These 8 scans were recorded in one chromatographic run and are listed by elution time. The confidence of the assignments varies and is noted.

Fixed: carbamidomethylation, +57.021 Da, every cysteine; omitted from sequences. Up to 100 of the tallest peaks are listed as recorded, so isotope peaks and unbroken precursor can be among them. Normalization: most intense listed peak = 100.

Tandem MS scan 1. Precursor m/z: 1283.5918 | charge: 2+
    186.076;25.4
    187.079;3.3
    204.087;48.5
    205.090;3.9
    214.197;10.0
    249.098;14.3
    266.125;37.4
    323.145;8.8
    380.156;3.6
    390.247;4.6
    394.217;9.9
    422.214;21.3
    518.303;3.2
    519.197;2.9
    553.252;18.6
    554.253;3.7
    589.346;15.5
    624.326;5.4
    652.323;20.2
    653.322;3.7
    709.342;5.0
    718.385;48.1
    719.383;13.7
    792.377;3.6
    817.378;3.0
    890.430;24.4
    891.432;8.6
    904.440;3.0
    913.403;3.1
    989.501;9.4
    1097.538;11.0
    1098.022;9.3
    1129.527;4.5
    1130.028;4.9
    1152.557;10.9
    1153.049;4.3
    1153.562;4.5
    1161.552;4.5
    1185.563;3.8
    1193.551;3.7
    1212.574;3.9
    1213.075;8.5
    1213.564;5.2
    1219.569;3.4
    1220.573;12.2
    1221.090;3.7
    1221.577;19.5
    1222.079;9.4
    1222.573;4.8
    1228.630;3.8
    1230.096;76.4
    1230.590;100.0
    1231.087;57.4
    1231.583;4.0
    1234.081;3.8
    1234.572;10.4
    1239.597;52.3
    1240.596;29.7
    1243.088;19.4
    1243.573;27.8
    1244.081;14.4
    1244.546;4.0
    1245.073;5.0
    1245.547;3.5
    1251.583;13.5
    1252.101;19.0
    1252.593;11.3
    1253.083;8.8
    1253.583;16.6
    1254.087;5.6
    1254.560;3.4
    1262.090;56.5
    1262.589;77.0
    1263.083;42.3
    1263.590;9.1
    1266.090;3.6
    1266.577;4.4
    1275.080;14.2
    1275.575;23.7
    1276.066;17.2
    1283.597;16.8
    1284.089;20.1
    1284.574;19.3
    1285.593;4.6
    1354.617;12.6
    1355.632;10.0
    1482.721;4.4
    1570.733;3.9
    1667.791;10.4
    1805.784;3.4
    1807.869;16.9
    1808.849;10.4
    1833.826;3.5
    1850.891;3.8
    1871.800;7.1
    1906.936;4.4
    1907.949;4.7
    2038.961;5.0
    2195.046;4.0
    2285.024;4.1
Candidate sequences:
* HQGVMVGMGLKDCYVGDEAQSKR with an M+1 precursor (90%)
Chemical formula: C106H173N33O35S3 | Backbone bonds with an ion: 13 of 22 | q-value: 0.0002 | Order not fixed by the main ion series: H1-Q2, M8-C13, G16-D17, S21-R23
Peak identities: 249.098 -> b2-NH3; 266.125 -> b2; 323.145 -> b3; 390.247 -> y3; 394.217 -> a4; 422.214 -> b4; 518.303 -> y4; 553.252 -> b5; 554.253 -> b5+i; 589.346 -> y5; 624.326 -> a6; 652.323 -> b6; 653.322 -> b6+i; 709.342 -> b7; 718.385 -> y6; 719.383 -> y6+i; 890.430 -> y8; 891.432 -> y8+i; 989.501 -> y9; 1152.557 -> y10; 1153.562 -> y10+i

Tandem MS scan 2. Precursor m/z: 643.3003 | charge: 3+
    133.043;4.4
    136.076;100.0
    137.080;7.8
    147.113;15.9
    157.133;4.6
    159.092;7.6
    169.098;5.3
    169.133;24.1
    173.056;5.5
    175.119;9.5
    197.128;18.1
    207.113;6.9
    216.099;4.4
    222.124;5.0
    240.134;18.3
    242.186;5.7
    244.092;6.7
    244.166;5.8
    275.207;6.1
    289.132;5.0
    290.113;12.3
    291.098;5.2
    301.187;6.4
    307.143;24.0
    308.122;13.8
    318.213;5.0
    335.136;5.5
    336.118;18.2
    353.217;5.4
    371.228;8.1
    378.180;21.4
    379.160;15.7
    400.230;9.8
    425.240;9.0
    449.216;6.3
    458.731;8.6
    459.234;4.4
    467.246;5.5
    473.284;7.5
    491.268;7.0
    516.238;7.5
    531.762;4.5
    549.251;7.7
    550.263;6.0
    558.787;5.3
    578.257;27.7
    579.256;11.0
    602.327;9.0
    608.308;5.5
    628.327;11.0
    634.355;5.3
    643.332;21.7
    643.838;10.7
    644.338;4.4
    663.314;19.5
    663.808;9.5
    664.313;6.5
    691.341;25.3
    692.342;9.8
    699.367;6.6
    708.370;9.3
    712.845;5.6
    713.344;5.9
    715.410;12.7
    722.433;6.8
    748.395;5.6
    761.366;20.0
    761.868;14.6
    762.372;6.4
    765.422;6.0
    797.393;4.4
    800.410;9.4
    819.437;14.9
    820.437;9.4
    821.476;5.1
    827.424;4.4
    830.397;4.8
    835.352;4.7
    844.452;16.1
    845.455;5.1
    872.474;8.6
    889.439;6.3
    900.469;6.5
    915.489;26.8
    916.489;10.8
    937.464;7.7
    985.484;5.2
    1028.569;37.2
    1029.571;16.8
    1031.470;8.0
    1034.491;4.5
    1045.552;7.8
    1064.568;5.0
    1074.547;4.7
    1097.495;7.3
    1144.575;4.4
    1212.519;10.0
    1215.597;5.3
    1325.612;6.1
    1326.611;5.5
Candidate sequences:
* N(deam)GYAPVLDCHTAHIACK (98%)
Chemical formula: C82H126N24O26S2 | Backbone bonds with an ion: 15 of 16 | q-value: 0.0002 | Order not fixed by the main ion series: N1-G2
Peak identities: 133.043 -> imm(C(cam)); 136.076 -> imm(Y); 137.080 -> imm(Y)+i; 147.113 -> y1; 173.056 -> b2; 289.132 -> y2-H2O; 290.113 -> y2-NH3; 307.143 -> y2; 308.122 -> a3; 336.118 -> b3; 378.180 -> y3; 425.240 -> int PVLD; 491.268 -> y4; 549.251 -> y9(2+); 628.327 -> y5; 663.314 -> y11(2+); 699.367 -> y6; 712.845 -> y12(2+); 713.344 -> y12(2+)+i; 761.366 -> y13(2+); 761.868 -> y13(2+)+i; 762.372 -> y13(2+)+2i; 800.410 -> y7; 937.464 -> y8; 1097.495 -> y9; 1212.519 -> y10; 1325.612 -> y11; 1326.611 -> y11+i

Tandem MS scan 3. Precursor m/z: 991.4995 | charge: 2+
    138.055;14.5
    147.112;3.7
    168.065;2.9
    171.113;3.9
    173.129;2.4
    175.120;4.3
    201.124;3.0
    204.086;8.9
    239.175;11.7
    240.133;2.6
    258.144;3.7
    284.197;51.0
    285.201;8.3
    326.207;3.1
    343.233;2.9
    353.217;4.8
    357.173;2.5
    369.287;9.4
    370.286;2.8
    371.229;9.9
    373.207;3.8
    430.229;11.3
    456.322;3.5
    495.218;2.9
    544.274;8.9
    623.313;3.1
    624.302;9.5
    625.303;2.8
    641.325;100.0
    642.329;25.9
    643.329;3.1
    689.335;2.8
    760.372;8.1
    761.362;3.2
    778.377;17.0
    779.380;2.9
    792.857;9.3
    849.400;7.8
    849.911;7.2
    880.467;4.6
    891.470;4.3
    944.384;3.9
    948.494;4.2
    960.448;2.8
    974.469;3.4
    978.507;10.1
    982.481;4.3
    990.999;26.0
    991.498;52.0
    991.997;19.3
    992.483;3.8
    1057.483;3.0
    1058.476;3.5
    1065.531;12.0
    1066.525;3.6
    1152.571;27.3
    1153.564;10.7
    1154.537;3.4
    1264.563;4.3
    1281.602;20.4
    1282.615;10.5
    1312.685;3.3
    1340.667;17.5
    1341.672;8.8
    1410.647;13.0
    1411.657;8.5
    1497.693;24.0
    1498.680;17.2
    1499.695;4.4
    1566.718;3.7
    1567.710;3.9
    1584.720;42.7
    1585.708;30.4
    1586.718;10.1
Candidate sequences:
* LGLLSSEESSSLHPNGPEK with an M+1 precursor (99%)
Chemical formula: C84H137N23O32 | Backbone bonds with an ion: 16 of 18 | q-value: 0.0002 | Order not fixed by the main ion series: L1-G2, P17-E18
Peak identities: 147.112 -> y1; 171.113 -> b2; 173.129 -> int LS-CO; 201.124 -> int LS; 258.144 -> y2-H2O; 284.197 -> b3; 285.201 -> b3+i; 371.229 -> int GLLS; 373.207 -> y3; 430.229 -> y4; 495.218 -> int PNGPE; 544.274 -> y5; 623.313 -> y6-H2O; 624.302 -> y6-NH3; 625.303 -> y6-NH3+i; 641.325 -> y6; 642.329 -> y6+i; 643.329 -> y6+2i; 760.372 -> y7-H2O; 761.362 -> y7-NH3; 778.377 -> y7; 779.380 -> y7+i; 792.857 -> y15(2+); 849.400 -> y16(2+); 891.470 -> y8; 978.507 -> y9; 982.481 -> precursor-NH3(2+); 990.999 -> precursor(2+); 991.498 -> precursor(2+)+i; 991.997 -> precursor(2+)+2i; 1065.531 -> y10; 1152.571 -> y11; 1153.564 -> y11+i; 1264.563 -> y12-NH3; 1281.602 -> y12; 1282.615 -> y12+i; 1340.667 -> b13; 1341.672 -> b13+i; 1410.647 -> y13; 1411.657 -> y13+i; 1497.693 -> y14; 1566.718 -> y15-H2O; 1567.710 -> y15-H2O+i; 1584.720 -> y15

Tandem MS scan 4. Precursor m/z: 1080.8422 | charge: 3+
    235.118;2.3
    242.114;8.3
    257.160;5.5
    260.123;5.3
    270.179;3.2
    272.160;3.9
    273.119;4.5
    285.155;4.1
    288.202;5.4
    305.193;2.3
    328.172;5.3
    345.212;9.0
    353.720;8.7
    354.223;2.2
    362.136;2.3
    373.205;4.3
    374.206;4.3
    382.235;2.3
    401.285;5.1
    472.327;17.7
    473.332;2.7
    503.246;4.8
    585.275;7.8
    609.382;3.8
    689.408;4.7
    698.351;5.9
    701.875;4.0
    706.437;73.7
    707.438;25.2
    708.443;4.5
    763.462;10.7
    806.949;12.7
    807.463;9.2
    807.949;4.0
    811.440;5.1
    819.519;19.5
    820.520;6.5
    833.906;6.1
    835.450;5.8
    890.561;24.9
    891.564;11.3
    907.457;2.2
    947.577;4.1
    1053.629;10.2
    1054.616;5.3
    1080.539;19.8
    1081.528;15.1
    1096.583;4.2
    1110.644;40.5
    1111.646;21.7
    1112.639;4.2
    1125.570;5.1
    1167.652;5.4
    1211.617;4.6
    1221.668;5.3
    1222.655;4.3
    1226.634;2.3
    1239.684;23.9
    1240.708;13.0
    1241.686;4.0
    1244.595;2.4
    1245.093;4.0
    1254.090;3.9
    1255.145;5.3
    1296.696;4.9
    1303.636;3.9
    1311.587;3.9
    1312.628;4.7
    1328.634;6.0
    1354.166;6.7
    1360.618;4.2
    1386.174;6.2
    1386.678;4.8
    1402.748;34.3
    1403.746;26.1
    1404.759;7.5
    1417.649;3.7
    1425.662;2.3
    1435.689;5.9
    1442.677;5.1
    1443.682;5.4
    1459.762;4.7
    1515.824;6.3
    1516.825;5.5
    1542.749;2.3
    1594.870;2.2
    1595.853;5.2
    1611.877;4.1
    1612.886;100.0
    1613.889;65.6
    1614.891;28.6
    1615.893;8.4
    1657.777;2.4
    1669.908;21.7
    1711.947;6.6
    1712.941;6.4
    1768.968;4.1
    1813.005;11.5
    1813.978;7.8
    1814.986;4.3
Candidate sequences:
* VGSGAFTGDNSAEM(ox)IKDVGCEWVILGHSER with an M+3 precursor (70%)
* VGSGAFTGDN(deam)SAEM(ox)IKDVGCEWVILGHSER with an M+2 precursor (20%)
The 1 Da shift has two readings: isotope or deamidation.
Peak identities (best match): 585.275 -> y5; 698.351 -> y6; 811.440 -> y7; 1096.583 -> y9; 1425.662 -> y12-NH3; 1442.677 -> y12; 1443.682 -> y12+i

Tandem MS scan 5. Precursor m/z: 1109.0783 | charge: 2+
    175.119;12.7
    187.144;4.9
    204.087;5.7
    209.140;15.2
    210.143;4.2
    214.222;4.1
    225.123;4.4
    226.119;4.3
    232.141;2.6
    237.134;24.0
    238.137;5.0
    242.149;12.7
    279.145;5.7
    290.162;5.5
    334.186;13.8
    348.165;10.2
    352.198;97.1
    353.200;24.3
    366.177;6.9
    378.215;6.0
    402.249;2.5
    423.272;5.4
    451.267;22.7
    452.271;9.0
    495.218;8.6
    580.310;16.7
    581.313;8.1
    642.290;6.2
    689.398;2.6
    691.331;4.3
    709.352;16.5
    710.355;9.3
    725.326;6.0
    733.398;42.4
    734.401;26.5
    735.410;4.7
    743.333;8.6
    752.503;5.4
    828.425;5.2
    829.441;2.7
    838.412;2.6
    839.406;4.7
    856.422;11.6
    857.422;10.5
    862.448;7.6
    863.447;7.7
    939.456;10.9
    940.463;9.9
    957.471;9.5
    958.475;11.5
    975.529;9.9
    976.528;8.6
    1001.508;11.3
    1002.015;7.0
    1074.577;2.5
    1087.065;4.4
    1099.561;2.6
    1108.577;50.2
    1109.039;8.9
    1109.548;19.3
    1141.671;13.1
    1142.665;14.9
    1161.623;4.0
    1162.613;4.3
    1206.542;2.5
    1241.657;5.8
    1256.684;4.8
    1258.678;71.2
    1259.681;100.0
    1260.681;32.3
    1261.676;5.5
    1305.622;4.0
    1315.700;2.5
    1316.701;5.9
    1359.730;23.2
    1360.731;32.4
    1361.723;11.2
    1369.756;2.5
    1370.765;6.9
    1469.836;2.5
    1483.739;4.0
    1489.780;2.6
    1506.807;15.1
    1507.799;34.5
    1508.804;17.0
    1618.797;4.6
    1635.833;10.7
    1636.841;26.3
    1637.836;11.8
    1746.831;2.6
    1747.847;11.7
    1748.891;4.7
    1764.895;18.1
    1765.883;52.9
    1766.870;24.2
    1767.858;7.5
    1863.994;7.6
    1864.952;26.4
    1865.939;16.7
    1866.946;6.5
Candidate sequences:
* TIHVEEFTPSVIEPSFGIGR with an M+2 precursor (99%)
Chemical formula: C101H155N25O31 | Backbone bonds with an ion: 13 of 19 | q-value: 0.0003 | Order not fixed by the main ion series: T1-H3, S10-V11, P14-F16, G17-I18
Peak identities: 175.119 -> y1; 187.144 -> a2; 209.140 -> int HV-CO; 210.143 -> int HV-CO+i; 232.141 -> y2; 237.134 -> int HV; 238.137 -> int HV+i; 334.186 -> b3-H2O; 348.165 -> int HVE-H2O; 352.198 -> b3; 353.200 -> b3+i; 366.177 -> int HVE; 402.249 -> y4; 423.272 -> a4; 451.267 -> b4; 452.271 -> b4+i; 495.218 -> int HVEE; 580.310 -> b5; 581.313 -> b5+i; 691.331 -> b6-H2O; 709.352 -> b6; 710.355 -> b6+i; 733.398 -> y7; 734.401 -> y7+i; 735.410 -> y7+2i; 828.425 -> a7; 838.412 -> b7-H2O; 856.422 -> b7; 857.422 -> b7+i; 862.448 -> y8; 863.447 -> y8+i; 939.456 -> b8-H2O; 940.463 -> b8-H2O+i; 957.471 -> b8; 958.475 -> b8+i; 975.529 -> y9; 976.528 -> y9+i; 1099.561 -> precursor-NH3(2+); 1161.623 -> y11; 1241.657 -> y12-NH3; 1258.678 -> y12; 1259.681 -> y12+i; 1260.681 -> y12+2i; 1261.676 -> y12+3i; 1359.730 -> y13; 1360.731 -> y13+i; 1361.723 -> y13+2i; 1489.780 -> y14-NH3; 1506.807 -> y14; 1507.799 -> y14+i; 1508.804 -> y14+2i; 1618.797 -> y15-NH3; 1635.833 -> y15; 1636.841 -> y15+i; 1637.836 -> y15+2i; 1747.847 -> y16-NH3; 1764.895 -> y16; 1765.883 -> y16+i

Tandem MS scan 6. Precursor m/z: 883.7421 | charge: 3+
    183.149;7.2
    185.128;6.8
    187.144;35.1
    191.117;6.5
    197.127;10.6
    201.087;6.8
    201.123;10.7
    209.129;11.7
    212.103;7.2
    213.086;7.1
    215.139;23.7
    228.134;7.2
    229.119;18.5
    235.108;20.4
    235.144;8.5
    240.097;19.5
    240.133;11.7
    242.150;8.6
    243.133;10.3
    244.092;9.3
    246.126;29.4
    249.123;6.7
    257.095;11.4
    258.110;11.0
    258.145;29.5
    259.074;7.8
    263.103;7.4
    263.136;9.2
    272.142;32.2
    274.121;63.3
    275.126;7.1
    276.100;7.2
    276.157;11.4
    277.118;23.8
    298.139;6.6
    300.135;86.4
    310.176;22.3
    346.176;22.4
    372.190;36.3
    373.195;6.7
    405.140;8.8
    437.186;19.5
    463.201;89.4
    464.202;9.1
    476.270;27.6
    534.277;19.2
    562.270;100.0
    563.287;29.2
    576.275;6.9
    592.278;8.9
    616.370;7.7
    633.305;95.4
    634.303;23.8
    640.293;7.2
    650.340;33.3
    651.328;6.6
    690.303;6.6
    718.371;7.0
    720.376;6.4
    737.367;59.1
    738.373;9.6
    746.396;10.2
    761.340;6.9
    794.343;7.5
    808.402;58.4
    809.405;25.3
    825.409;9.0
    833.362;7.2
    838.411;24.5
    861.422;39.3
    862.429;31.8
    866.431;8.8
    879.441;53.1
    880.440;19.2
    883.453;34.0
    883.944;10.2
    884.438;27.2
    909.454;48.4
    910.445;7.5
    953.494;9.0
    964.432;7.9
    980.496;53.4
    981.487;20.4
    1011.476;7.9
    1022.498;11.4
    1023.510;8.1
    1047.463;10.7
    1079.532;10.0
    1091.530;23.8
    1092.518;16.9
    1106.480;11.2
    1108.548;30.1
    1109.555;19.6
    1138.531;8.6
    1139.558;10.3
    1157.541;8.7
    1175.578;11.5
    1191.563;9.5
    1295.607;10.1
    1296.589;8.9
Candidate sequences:
* (+26)-LCYVALDFEQEM(ox)QTAASSSSLEK (85%)
Backbone bonds with an ion: 14 of 22 | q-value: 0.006 | Order not fixed by the main ion series: L1-C2, F8-M12, S20-L21, E22-K23
Peak identities: 185.128 -> int AL; 201.123 -> int SL; 215.139 -> int LE-CO; 229.119 -> int LD; 235.108 -> int DF-CO; 240.097 -> int EQ-H2O; 243.133 -> int LE; 249.123 -> int FE-CO; 258.110 -> int EQ; 258.145 -> y2-H2O; 263.103 -> int DF; 272.142 -> a2; 276.100 -> int M(ox)Q; 276.157 -> y2; 277.118 -> int FE; 300.135 -> b2; 372.190 -> int QTAA; 373.195 -> int QTAA+i; 405.140 -> int QEM(ox); 463.201 -> b3; 464.202 -> b3+i; 476.270 -> y4; 534.277 -> a4; 562.270 -> b4; 633.305 -> b5; 634.303 -> b5+i; 650.340 -> y6; 737.367 -> y7; 738.373 -> y7+i; 746.396 -> b6; 808.402 -> y8; 809.405 -> y8+i; 861.422 -> b7; 862.429 -> b7+i; 879.441 -> y9; 880.440 -> y9+i; 980.496 -> y10; 1091.530 -> y11-NH3; 1108.548 -> y11; 1109.555 -> y11+i

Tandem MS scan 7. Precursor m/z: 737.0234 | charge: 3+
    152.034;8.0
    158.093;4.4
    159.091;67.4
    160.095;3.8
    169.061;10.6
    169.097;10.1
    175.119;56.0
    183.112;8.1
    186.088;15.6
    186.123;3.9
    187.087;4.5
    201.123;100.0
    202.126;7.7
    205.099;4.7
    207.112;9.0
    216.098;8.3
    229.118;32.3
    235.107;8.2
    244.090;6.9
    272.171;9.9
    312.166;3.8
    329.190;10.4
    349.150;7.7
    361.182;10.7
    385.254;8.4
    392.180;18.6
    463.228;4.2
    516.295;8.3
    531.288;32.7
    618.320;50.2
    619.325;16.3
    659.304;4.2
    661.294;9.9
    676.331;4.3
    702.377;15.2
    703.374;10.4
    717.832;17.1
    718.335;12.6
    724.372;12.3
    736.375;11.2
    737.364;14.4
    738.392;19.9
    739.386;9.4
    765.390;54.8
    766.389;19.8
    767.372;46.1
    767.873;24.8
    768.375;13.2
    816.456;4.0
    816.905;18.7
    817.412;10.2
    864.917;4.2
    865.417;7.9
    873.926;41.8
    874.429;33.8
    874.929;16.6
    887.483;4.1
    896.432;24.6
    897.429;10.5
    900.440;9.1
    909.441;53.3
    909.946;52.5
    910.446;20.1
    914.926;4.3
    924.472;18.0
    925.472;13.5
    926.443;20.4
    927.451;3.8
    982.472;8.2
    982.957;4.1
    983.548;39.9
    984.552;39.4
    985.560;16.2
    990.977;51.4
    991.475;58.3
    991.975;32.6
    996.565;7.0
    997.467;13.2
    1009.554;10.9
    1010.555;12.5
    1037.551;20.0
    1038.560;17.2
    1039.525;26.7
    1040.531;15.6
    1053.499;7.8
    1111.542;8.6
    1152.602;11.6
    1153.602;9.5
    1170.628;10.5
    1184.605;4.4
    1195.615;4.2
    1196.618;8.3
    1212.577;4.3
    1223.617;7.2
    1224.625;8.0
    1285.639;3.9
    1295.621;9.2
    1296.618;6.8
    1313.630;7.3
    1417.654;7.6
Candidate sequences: none found

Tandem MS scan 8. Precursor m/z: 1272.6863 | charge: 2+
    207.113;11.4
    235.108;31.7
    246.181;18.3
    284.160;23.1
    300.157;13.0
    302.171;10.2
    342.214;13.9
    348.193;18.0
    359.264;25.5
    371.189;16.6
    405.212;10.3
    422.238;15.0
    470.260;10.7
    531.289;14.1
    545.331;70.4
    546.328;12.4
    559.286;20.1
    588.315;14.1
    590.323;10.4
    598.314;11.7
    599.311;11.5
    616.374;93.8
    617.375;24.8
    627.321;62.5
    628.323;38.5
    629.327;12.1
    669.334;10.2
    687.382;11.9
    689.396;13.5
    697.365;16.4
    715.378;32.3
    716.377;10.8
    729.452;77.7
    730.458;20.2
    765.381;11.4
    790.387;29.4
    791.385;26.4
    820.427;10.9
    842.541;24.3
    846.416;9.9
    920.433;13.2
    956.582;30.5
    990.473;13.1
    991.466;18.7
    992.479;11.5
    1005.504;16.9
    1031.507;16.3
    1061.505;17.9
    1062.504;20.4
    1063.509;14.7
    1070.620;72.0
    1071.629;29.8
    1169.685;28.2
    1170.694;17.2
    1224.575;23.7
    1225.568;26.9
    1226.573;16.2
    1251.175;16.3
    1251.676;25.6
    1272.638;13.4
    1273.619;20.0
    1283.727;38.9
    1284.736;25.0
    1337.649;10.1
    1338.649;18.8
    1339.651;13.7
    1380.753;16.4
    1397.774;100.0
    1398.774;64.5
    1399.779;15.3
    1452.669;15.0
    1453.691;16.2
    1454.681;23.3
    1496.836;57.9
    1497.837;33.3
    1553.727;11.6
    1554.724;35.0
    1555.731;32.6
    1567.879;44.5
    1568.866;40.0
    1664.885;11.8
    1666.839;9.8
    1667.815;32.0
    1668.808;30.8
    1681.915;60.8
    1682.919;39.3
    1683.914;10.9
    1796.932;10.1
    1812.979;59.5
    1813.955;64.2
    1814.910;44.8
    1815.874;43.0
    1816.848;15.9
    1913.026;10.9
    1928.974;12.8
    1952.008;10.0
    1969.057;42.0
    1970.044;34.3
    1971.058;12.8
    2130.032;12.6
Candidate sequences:
* AYLGK(carb)GVMNAVNNVNNIIAGELVK (90%)
Chemical formula: C111H186N32O34S | Backbone bonds with an ion: 19 of 23 | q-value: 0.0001 | Order not fixed by the main ion series: A1-Y2, G6-V7, G20-E21, V23-K24
Peak identities: 207.113 -> a2; 235.108 -> b2; 246.181 -> y2; 300.157 -> int GEL; 342.214 -> int LGK(carb); 348.193 -> b3; 359.264 -> y3; 371.189 -> int IAGE; 405.212 -> b4; 545.331 -> y5; 559.286 -> b5-NH3; 616.374 -> y6; 617.375 -> y6+i; 715.378 -> b7-NH3; 716.377 -> b7-NH3+i; 729.452 -> y7; 730.458 -> y7+i; 842.541 -> y8; 846.416 -> b8-NH3; 956.582 -> y9; 1031.507 -> b10-NH3; 1070.620 -> y10; 1071.629 -> y10+i; 1169.685 -> y11; 1170.694 -> y11+i; 1283.727 -> y12; 1284.736 -> y12+i; 1380.753 -> y13-NH3; 1397.774 -> y13; 1398.774 -> y13+i; 1399.779 -> y13+2i; 1496.836 -> y14; 1497.837 -> y14+i; 1567.879 -> y15; 1664.885 -> y16-NH3; 1681.915 -> y16; 1682.919 -> y16+i; 1683.914 -> y16+2i; 1812.979 -> y17; 1928.974 -> b18; 1952.008 -> y19-NH3; 1969.057 -> y19; 1970.044 -> y19+i; 1971.058 -> y19+2i

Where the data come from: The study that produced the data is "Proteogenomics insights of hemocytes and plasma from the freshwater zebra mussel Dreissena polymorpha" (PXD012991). Species: Dreissena polymorpha. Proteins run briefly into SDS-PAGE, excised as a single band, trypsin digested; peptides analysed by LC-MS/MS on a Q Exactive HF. Enzyme: trypsin.